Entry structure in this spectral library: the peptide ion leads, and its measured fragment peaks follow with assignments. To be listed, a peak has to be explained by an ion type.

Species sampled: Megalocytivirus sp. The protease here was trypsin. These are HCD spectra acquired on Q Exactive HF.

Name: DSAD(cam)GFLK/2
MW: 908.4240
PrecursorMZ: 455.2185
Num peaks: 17
120.081 16 immonium F
129.102 34 y1-H2O
130.086 31 y1-NH3
147.113 47 y1
175.071 100 a2
185.056 46 b2-H2O
203.066 35 b2
242.186 8 y2-H2O
256.092 15 b3-H2O
260.196 37 y2
301.113 33 internal AD(cam)G
377.146 42 internal D(cam)GF
407.264 10 y3
448.181 16 internal AD(cam)GF
464.289 32 y4
636.335 51 y5
707.371 39 y6
Match confidence: 0.90